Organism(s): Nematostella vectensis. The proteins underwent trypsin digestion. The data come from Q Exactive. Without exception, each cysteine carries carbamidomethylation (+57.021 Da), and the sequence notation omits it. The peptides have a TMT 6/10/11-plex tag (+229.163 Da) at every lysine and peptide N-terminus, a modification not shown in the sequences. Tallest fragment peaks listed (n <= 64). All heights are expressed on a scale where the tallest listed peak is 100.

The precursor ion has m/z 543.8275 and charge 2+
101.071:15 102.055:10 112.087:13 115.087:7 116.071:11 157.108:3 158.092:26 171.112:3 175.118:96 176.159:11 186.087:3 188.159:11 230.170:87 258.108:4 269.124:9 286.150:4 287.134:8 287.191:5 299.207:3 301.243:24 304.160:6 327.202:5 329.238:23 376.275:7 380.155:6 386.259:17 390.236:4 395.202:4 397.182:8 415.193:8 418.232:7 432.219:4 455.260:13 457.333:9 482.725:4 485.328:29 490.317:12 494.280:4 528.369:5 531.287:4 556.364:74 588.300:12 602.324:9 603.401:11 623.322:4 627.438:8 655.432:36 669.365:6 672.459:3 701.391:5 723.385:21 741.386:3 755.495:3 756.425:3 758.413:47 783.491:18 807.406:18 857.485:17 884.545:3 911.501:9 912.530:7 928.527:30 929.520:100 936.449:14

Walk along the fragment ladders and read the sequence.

The precursor has m/z 543.8275 and charge 2+, which gives a neutral mass of 1085.640 Da.

With water plus a proton (19.018) as the starting point, the y ladder from the C-terminus reads:
y1 175.118: +156.100 = R
y2 304.160: +129.042 = E
y3 432.219: +128.059 = Q
y4 531.287: +99.068 = V
y5 602.324: +71.037 = A
y6 701.391: +99.067 = V
y7 758.413: +57.022 = G
Between the last y ion and the whole peptide (MH+): 328.23 = V with the terminal +229.16

b series read N-terminus first; origin at a proton (1.007):
b1 329.238: +328.231 = V with the terminal +229.16
b2 386.259: +57.021 = G
b3 485.328: +99.069 = V
b4 556.364: +71.036 = A
b5 655.432: +99.068 = V
b6 783.491: +128.059 = Q
b7 912.530: +129.039 = E
What is left from the last b ion to MH+ less water: 156.11 = R

The matched peptide is VGVAVQER, calculated mass 1085.640 Da.

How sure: 99%
Labelled peaks: [(101.071, "immonium Q"), (102.055, "immonium E"), (112.087, "immonium R-NH3"), (157.108, "y(1)-H2O"), (158.092, "y(1)-NH3"), (171.112, "VA internal"), (175.118, "y(1)"), (230.170, "intact tag"), (258.108, "QE internal"), (286.150, "y(2)-H2O"), (287.134, "y(2)-NH3"), (301.243, "a(1)"), (304.160, "y(2)"), (327.202, "GVAV internal"), (329.238, "b(1)"), (386.259, "b(2)"), (415.193, "y(3)-NH3"), (432.219, "y(3)"), (457.333, "a(3)"), (485.328, "b(3)"), (528.369, "a(4)"), (531.287, "y(4)"), (556.364, "b(4)"), (602.324, "y(5)"), (627.438, "a(5)"), (655.432, "b(5)"), (701.391, "y(6)"), (741.386, "y(7)-NH3"), (755.495, "a(6)"), (758.413, "y(7)"), (783.491, "b(6)"), (912.530, "b(7)")]